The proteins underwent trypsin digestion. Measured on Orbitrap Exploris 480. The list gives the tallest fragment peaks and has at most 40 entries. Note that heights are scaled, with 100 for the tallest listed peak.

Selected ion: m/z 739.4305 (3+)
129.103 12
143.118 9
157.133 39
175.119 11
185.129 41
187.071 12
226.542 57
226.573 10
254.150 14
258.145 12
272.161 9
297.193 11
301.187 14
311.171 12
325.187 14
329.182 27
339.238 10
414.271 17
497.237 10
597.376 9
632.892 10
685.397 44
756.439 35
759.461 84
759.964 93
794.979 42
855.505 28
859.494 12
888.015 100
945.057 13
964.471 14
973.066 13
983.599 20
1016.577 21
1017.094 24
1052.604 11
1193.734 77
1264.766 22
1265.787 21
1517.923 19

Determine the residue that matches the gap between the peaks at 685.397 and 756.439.
The match is alanine (A): gap 71.042, residue mass 71.037.

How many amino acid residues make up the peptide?
Peptide length = 24 residues.

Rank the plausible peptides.
1. IASGIGEAPGVAPLKVAPASAAIR: 99%

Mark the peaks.
888.015: y19^2, 759.964: y16^2 iso1, 759.461: y16^2, 1193.734: y12, 685.397: y7, 794.979: y17^2, 185.129: b2, 157.133: a2, 756.439: y8, 855.505: y9, 329.182: b4, 1264.766: y13, 1016.577: y22^2, 983.599: y10, 1517.923: y16, 254.150: b3-H2O, 325.187: internal APGV, 301.187: a4, 973.066: y21^2, 311.171: b4-H2O, 859.494: y18^2, 187.071: internal GE, 258.145: internal SGI, 175.119: y1, 339.238: internal PLK, 632.892: y13^2, 597.376: y12^2, 272.161: b3

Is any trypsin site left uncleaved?
1 missed: after K15.

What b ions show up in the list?
b2, b3 and b4.

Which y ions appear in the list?
y1, y7, y8, y9, y10, y12, y13, y16, y17, y18, y19, y21 and y22.